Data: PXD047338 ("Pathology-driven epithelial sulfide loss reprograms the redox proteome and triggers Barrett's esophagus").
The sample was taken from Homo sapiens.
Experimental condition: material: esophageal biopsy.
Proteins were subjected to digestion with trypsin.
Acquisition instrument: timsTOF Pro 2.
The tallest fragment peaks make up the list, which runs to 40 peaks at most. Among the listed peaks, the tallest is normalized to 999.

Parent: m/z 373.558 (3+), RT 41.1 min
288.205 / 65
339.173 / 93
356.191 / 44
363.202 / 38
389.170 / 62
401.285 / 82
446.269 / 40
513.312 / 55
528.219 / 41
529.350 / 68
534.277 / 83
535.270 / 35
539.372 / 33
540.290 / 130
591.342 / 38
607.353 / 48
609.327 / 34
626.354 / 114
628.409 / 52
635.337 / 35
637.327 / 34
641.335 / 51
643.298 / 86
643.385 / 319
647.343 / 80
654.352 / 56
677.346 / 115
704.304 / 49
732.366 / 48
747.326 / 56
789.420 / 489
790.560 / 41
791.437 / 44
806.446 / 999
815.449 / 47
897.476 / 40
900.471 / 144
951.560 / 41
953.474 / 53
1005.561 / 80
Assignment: LAKYNQLLR - almost certain
Share of listed intensity explained: 55%
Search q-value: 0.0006
Source protein: Alpha-enolase (ENO1, P06733)
Residues: 404-412
Neutral mass: 1117.652 Da
Fragment annotation: 806.45 is y6, 789.42 is y6-NH3, 643.39 is y5, 626.35 is y5-NH3, 401.29 is y3, 529.35 is y4, 288.21 is y2, 356.19 is internal-NQL, 363.20 is internal-AKY